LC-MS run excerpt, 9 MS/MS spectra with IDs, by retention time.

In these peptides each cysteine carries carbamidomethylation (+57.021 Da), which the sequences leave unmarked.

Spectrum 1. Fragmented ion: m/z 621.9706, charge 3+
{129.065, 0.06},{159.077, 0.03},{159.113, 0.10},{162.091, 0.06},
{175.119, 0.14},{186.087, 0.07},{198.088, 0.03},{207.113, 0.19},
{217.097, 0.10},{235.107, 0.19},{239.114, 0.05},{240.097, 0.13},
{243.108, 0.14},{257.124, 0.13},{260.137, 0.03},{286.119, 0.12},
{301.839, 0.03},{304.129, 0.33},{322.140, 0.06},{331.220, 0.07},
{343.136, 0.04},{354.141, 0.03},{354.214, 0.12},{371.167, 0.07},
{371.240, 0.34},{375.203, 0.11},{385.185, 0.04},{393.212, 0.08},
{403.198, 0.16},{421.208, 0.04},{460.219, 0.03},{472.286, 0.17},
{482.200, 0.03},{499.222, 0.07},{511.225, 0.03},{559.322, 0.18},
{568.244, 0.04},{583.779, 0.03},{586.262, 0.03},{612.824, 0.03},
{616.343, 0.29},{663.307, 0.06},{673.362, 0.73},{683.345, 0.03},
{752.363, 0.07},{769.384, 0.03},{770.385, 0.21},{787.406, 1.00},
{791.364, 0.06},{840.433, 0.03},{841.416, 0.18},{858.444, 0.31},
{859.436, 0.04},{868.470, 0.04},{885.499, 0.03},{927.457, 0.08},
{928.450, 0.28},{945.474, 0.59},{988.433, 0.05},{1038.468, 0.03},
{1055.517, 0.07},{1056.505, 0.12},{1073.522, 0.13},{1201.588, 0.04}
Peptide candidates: {"FSSVGGQQQSANGGSTPVR": "99%"}
Mods: none; Molecular formula: C76H122N26O29; Theoretical neutral mass: 1862.8871 Da; Intensity explained: 84%
Fragment matches: 159.077 is internal SA, 175.119 is y1, 186.087 is internal GQ, 207.113 is a2, 217.097 is b2-H2O, 235.107 is b2, 243.108 is internal GGQ, 257.124 is internal QQ, 304.129 is b3-H2O, 322.140 is b3, 354.214 is y3-NH3, 371.167 is internal GGQQ, 371.240 is y3, 385.185 is internal QQQ, 393.212 is a4, 403.198 is b4-H2O, 421.208 is b4, 460.219 is b5-H2O, 472.286 is y4, 559.322 is y5, 616.343 is y6, 663.307 is b7, 673.362 is y7, 769.384 is y8-H2O, 770.385 is y8-NH3, 787.406 is y8, 791.364 is b8, 840.433 is y9-H2O, 841.416 is y9-NH3, 858.444 is y9, 927.457 is y10-H2O, 928.450 is y10-NH3, 945.474 is y10, 988.433 is b10-H2O, 1055.517 is y11-H2O, 1056.505 is y11-NH3, 1073.522 is y11, 1201.588 is y12

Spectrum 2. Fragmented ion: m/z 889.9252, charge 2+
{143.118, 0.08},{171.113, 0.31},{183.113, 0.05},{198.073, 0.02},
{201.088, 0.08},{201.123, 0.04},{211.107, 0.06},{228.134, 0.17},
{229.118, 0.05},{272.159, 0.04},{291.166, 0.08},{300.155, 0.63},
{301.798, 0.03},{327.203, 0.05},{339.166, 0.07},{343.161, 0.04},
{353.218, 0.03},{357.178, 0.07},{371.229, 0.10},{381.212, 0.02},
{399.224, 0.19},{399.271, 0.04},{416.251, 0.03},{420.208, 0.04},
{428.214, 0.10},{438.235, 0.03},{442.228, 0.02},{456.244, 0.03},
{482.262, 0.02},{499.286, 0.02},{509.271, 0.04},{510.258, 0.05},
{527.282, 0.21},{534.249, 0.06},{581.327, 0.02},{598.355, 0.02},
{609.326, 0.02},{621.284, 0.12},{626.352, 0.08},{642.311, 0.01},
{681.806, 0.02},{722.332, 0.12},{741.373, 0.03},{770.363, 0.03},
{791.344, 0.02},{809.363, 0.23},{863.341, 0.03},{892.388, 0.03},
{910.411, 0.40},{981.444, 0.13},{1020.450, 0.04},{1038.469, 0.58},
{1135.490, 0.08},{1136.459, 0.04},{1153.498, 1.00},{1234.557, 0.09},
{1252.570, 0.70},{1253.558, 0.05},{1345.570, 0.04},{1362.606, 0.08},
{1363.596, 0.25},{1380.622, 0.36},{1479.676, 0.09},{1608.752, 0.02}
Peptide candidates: {"VAEVQVDGATSTSNEGSK": "99%"}
Mods: none; Molecular formula: C71H119N21O32; Theoretical neutral mass: 1777.8330 Da; Intensity explained: 92%
Fragment matches: 143.118 is a2, 171.113 is b2, 201.088 is internal AE, 201.123 is internal EV-CO, 211.107 is internal EV-H2O, 228.134 is internal VQ, 229.118 is internal EV, 272.159 is a3, 291.166 is y3, 300.155 is b3, 327.203 is internal VQV, 339.166 is internal EVQ-H2O, 343.161 is internal QVD, 357.178 is internal EVQ, 371.229 is a4, 381.212 is b4-H2O, 399.224 is b4, 420.208 is y4, 428.214 is internal AEVQ, 442.228 is internal VQVD, 456.244 is internal EVQV, 499.286 is a5, 509.271 is b5-H2O, 510.258 is b5-NH3, 527.282 is b5, 534.249 is y5, 598.355 is a6, 609.326 is b6-NH3, 621.284 is y6, 626.352 is b6, 681.806 is y14-H2O++, 722.332 is y7, 741.373 is b7, 809.363 is y8, 910.411 is y9, 981.444 is y10, 1020.450 is y11-H2O, 1038.469 is y11, 1135.490 is y12-H2O, 1136.459 is y12-NH3, 1153.498 is y12, 1234.557 is y13-H2O, 1252.570 is y13, 1362.606 is y14-H2O, 1363.596 is y14-NH3, 1380.622 is y14

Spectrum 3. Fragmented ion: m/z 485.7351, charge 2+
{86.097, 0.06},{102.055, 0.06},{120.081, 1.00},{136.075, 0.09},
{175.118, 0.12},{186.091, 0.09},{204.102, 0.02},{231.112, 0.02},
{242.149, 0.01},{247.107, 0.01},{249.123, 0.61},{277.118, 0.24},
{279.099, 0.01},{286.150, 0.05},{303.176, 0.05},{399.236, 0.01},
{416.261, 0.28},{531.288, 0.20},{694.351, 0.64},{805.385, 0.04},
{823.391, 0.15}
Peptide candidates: {"FEYDIQR": "99%"}
Mods: none; Molecular formula: C44H63N11O14; Theoretical neutral mass: 969.4556 Da; Intensity explained: 96%
Fragment matches: 86.097 is imm(L/I), 102.055 is imm(E), 120.081 is imm(F), 136.075 is imm(Y), 175.118 is y1, 242.149 is internal IQ, 249.123 is a2, 277.118 is b2, 279.099 is internal YD, 286.150 is y2-NH3, 303.176 is y2, 399.236 is y3-NH3, 416.261 is y3, 531.288 is y4, 694.351 is y5, 805.385 is y6-H2O, 823.391 is y6

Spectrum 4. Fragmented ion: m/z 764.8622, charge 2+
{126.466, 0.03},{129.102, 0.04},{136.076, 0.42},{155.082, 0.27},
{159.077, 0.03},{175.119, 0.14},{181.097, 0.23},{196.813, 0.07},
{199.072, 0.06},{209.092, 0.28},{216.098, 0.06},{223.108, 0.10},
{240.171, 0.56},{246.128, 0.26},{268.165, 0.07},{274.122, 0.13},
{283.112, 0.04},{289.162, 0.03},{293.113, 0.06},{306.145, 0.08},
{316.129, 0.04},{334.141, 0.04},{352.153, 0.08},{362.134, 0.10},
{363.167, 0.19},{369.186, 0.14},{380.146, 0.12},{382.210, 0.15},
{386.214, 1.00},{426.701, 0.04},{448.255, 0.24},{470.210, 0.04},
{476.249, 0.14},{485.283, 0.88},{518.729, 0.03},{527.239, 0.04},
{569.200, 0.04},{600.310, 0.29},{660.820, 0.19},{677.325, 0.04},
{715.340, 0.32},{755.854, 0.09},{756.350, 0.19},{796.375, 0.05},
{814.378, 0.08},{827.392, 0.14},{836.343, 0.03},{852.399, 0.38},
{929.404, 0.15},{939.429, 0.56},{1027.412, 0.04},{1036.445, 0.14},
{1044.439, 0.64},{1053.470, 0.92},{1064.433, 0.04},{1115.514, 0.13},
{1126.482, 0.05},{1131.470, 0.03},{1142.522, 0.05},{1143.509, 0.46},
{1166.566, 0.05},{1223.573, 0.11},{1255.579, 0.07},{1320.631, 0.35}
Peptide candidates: {"(pyro)-QPPGINSHDDVPNR": "99%"}
Mods: cyclisation to pyroglutamate on the N-terminus; Molecular formula: C64H97N21O23; Theoretical neutral mass: 1527.7066 Da; Intensity explained: 77%
Fragment matches: 155.082 is internal PG, 175.119 is y1, 181.097 is a2, 209.092 is b2, 268.165 is internal PGI, 289.162 is y2, 306.145 is b3, 363.167 is b4, 369.186 is y3-NH3, 382.210 is internal PGIN, 386.214 is y3, 426.701 is y7++, 448.255 is a5, 476.249 is b5, 485.283 is y4, 518.729 is y9-NH3++, 527.239 is y9++, 600.310 is y5, 660.820 is y12++, 677.325 is b7, 715.340 is y6, 755.854 is p-H2O++, 756.350 is p-NH3++, 796.375 is b8-H2O, 814.378 is b8, 852.399 is y7, 929.404 is b9, 939.429 is y8, 1027.412 is b10-NH3, 1036.445 is y9-NH3, 1044.439 is b10, 1053.470 is y9, 1115.514 is a11, 1126.482 is b11-NH3, 1143.509 is b11, 1166.566 is y10, 1223.573 is y11, 1320.631 is y12

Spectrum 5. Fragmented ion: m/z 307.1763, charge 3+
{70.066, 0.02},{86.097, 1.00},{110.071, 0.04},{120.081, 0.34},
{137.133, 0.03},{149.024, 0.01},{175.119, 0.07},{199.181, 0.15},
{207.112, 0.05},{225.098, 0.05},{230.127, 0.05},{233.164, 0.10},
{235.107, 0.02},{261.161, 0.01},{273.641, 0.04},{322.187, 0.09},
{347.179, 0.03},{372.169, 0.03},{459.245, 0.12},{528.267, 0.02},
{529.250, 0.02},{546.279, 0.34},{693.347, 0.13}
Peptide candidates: {"LIFSHFR": "99%"}
Mods: none; Molecular formula: C45H66N12O9; Theoretical neutral mass: 918.5076 Da; Intensity explained: 98%
Fragment matches: 86.097 is imm(L/I), 110.071 is imm(H), 120.081 is imm(F), 175.119 is y1, 199.181 is a2, 207.112 is internal FS-CO, 225.098 is internal SH, 230.127 is y3++, 233.164 is internal IF-CO, 235.107 is internal FS, 261.161 is internal IF, 273.641 is y4++, 322.187 is y2, 347.179 is y5++, 372.169 is internal FSH, 459.245 is y3, 528.267 is y4-H2O, 529.250 is y4-NH3, 546.279 is y4, 693.347 is y5

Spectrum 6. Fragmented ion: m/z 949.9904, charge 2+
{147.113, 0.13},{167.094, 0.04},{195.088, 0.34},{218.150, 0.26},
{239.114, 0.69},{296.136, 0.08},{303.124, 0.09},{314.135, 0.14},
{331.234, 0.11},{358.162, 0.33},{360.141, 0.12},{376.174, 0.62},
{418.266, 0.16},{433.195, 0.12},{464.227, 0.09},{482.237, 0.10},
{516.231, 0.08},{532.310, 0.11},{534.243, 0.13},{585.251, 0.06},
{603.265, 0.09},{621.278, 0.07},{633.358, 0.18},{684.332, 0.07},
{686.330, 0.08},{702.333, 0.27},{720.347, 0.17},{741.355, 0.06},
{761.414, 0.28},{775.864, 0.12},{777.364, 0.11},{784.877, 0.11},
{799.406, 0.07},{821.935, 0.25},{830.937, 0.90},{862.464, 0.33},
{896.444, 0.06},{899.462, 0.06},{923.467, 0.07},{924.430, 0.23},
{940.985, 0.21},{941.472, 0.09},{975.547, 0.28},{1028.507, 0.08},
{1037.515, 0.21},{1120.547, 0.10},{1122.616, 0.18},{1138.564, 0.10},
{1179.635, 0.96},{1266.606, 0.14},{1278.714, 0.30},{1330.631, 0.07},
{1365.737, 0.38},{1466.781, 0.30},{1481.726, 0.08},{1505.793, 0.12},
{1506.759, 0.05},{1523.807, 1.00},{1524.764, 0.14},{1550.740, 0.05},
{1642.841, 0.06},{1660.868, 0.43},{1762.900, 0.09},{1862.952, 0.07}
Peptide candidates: {"THHGTSVGFLTGATNSLAK": "99%"}
Mods: none; Molecular formula: C82H131N25O27; Theoretical neutral mass: 1897.9646 Da; Intensity explained: 89%
Fragment matches: 147.113 is y1, 167.094 is internal HG-CO, 195.088 is internal HG, 218.150 is y2, 239.114 is b2, 296.136 is internal HGT, 331.234 is y3, 358.162 is b3-H2O, 376.174 is b3, 418.266 is y4, 433.195 is b4, 516.231 is b5-H2O, 532.310 is y5, 534.243 is b5, 603.265 is b6-H2O, 621.278 is b6, 633.358 is y6, 684.332 is b14++, 702.333 is b7-H2O, 720.347 is b7, 741.355 is b15++, 761.414 is y8, 775.864 is b16-H2O++, 777.364 is b8, 784.877 is b16++, 821.935 is y17-H2O++, 830.937 is y17++, 862.464 is y9, 896.444 is a9, 899.462 is y18++, 924.430 is b9, 940.985 is p-H2O++, 941.472 is p-NH3++, 975.547 is y10, 1037.515 is b10, 1120.547 is b11-H2O, 1122.616 is y11, 1138.564 is b11, 1179.635 is y12, 1278.714 is y13, 1365.737 is y14, 1466.781 is y15, 1481.726 is b15, 1505.793 is y16-H2O, 1523.807 is y16, 1550.740 is b16-H2O, 1642.841 is y17-H2O, 1660.868 is y17

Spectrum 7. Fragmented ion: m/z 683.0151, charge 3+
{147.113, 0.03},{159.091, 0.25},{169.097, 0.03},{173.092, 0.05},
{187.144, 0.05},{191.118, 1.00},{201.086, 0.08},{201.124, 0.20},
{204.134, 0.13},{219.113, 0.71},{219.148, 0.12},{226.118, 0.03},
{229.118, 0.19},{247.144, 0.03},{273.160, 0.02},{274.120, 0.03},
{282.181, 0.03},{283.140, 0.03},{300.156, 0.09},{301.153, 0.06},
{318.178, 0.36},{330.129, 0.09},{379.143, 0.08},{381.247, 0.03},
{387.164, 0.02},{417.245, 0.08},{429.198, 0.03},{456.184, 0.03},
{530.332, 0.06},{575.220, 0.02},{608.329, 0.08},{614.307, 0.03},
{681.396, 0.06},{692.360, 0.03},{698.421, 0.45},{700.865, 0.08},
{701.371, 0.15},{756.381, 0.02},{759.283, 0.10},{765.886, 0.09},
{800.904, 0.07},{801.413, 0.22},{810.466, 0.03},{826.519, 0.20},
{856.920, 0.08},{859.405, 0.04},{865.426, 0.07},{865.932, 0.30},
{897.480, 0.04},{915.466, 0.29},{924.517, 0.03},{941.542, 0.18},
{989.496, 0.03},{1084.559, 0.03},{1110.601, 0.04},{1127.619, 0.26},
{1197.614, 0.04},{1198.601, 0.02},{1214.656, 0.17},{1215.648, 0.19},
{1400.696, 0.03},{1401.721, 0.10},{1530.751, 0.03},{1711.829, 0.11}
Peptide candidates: {"AFVEAEWSWDKPALVNGK": "99%"}
Mods: none; Molecular formula: C96H139N23O27; Theoretical neutral mass: 2046.0211 Da; Intensity explained: 73%
Fragment matches: 147.113 is y1, 159.091 is imm(W), 169.097 is internal PA, 173.092 is internal EA-CO, 191.118 is a2, 201.086 is internal EA, 201.124 is internal VE-CO, 204.134 is y2, 219.113 is b2, 219.148 is internal FV-CO, 229.118 is internal VE, 247.144 is internal FV, 274.120 is internal WS, 282.181 is internal PAL, 300.156 is internal VEA, 301.153 is y3-NH3, 318.178 is b3, 330.129 is internal EAE, 381.247 is internal PALV, 387.164 is internal AEW, 417.245 is y4, 429.198 is internal VEAE, 530.332 is y5, 681.396 is y7-NH3, 692.360 is y12-NH3++, 698.421 is y7, 700.865 is y12++, 756.381 is y13-H2O++, 800.904 is y14++, 826.519 is y8, 856.920 is b15-NH3++, 865.426 is b15++, 924.517 is y9-NH3, 941.542 is y9, 1110.601 is y10-NH3, 1127.619 is y10, 1197.614 is y11-NH3, 1214.656 is y11, 1711.829 is b15-H2O

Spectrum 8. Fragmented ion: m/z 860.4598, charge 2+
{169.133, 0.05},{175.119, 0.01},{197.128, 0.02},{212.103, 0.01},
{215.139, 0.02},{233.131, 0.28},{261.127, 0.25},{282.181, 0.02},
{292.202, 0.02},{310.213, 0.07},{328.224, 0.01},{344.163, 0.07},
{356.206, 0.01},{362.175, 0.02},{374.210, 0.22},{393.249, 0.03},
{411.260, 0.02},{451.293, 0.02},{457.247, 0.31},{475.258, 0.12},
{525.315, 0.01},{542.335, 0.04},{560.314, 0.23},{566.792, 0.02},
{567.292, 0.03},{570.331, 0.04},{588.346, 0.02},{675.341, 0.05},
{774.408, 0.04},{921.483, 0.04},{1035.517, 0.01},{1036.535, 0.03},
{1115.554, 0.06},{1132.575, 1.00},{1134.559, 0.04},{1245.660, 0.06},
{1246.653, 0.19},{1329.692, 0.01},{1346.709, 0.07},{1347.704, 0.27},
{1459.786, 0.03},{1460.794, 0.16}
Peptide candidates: {"M(ox)ILTLPNFVDGQLSR": "99%"}
Mods: oxidation on M1; Molecular formula: C76H126N20O23S; Theoretical neutral mass: 1718.9025 Da; Intensity explained: 75%
Fragment matches: 175.119 is y1, 197.128 is b2-CH4SO, 212.103 is internal PN, 215.139 is internal LT, 233.131 is a2, 261.127 is b2, 310.213 is b3-CH4SO, 328.224 is internal ILT, 374.210 is b3, 411.260 is b4-CH4SO, 457.247 is b4-H2O, 475.258 is b4, 560.314 is y5, 566.792 is y10++, 570.331 is b5-H2O, 588.346 is b5, 675.341 is y6, 774.408 is y7, 921.483 is y8, 1035.517 is y9, 1115.554 is y10-NH3, 1132.575 is y10, 1245.660 is y11, 1329.692 is y12-NH3, 1346.709 is y12, 1459.786 is y13

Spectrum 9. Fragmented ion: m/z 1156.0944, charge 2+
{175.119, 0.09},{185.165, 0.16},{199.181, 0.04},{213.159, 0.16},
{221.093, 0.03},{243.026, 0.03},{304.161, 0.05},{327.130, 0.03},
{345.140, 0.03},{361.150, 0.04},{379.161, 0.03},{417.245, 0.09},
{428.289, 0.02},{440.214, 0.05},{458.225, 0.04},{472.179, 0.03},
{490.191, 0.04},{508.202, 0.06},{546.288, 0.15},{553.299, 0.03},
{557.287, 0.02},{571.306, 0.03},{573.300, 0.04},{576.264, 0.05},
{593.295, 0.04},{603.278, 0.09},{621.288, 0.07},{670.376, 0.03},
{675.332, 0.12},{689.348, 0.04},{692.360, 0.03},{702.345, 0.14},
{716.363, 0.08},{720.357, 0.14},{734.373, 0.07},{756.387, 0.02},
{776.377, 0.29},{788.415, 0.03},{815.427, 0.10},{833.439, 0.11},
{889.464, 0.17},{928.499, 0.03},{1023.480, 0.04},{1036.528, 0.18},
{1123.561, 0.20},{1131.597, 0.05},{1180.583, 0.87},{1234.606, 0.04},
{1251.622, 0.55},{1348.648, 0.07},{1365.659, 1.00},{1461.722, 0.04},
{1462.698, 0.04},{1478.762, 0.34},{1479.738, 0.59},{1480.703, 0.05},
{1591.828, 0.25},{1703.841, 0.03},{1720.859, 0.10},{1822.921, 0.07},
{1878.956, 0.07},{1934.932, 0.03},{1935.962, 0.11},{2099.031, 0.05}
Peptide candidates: {"VIYGGTELLNAGSFITEELER": "99%"}
Mods: none; Molecular formula: C103H163N25O35; Theoretical neutral mass: 2310.1743 Da; Intensity explained: 76%
Fragment matches: 175.119 is y1, 185.165 is a2, 213.159 is b2, 221.093 is internal YG, 304.161 is y2, 345.140 is internal GGTE, 379.161 is internal YGGT, 417.245 is y3, 546.288 is y4, 573.300 is b6-H2O, 675.332 is y5, 692.360 is a7, 702.345 is b7-H2O, 720.357 is b7, 776.377 is y6, 815.427 is b8-H2O, 833.439 is b8, 889.464 is y7, 1036.528 is y8, 1123.561 is y9, 1131.597 is b11, 1180.583 is y10, 1234.606 is y11-NH3, 1251.622 is y11, 1348.648 is y12-NH3, 1365.659 is y12, 1461.722 is y13-NH3, 1478.762 is y13, 1591.828 is y14, 1703.841 is y15-NH3, 1720.859 is y15, 1878.956 is y17, 1935.962 is y18, 2099.031 is y19

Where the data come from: organism=Sordaria macrospora. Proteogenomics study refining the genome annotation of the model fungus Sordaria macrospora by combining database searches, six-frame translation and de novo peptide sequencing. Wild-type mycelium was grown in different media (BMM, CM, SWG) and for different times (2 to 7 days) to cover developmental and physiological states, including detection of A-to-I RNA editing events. Sample conditions: strain: R19027 (wild type); genotype: wild type; genome: PRJNA391581; material: mycelium; time: 7 days; medium: BMM liquid medium; method: trypsin digestion, pH 8. The peptides result from digestion with trypsin.